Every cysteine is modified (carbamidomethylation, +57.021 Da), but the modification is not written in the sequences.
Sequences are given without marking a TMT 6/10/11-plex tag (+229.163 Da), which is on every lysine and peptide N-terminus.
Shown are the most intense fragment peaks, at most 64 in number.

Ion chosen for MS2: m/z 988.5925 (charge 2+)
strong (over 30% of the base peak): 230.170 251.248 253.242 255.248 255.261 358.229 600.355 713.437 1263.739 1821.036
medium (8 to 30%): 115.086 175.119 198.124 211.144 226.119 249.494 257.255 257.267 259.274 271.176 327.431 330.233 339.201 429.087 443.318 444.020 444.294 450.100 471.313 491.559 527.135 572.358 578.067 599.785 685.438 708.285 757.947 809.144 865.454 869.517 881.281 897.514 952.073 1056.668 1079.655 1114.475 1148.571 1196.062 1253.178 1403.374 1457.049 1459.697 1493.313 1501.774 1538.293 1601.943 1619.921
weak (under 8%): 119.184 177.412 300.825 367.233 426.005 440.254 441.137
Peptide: QLELPSPLPQLSGVLR
Posterior probability: 99%
Mass error: +1.8 ppm
Source protein: Alpha-N-acetylglucosaminidase (A0A3Q2FPF7)
Residues the ladder does not order: P5-S6, P7-L8, P9-S12, G13-L15
Interpreted peaks:
b3	600.355
b1	358.229
y12	1263.739
tag ion	230.170
b4	713.437
a1	330.233
y1	175.119
y8	869.517
b2	471.313
a3	572.358
b6	897.514
y10	1079.655
y2-NH3	271.176
LPQ internal	339.201
y4	444.294
a2	443.318

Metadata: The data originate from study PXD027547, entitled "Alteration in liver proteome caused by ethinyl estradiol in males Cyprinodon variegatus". Sample organism: Cyprinodon variegatus. Sample conditions: run type: fraction series; material: liver; sex: male; TMT mix: 5 ethinyl estradiol 100 ng/L pools and 5 solvent control (DMSO) pools; time: 7 days exposure. Proteolytic enzyme: trypsin. The instrument was LTQ Orbitrap Elite.